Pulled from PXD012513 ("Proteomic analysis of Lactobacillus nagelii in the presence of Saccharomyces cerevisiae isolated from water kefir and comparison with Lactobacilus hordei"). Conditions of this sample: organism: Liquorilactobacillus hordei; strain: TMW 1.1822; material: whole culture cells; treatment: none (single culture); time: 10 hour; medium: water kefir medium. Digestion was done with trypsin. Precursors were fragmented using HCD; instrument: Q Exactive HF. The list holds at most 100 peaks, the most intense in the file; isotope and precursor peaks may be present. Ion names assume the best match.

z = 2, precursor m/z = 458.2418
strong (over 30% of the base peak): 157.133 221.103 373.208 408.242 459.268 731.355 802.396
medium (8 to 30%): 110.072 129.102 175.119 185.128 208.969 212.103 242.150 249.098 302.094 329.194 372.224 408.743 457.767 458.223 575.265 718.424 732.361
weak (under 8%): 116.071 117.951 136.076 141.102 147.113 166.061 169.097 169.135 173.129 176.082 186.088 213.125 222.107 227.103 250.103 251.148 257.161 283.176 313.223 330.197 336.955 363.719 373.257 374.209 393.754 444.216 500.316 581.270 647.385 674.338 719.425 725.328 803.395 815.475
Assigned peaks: y1-H2O+ (129.102), y1+ (147.113), a2+ (157.133), b2+ (185.128), internal-PE (227.103), b3+ (242.150), y3+ (373.208), y3+ isotope (374.209), y5+ (575.265), y6+ (674.338), y7+ (731.355), y7+ isotope (732.361), y8+ (802.396), y8+ isotope (803.395)
Proposed peptides:
#1 LAGVSDPEK	confident
Modifications: none | Theoretical neutral mass: 914.4709 Da | Precursor error: -2.0 ppm | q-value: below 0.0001 | Source protein: GMP synthase [glutamine-hydrolyzing] (guaA, A0A3S6QRI0) | Observed mass: 914.469 Da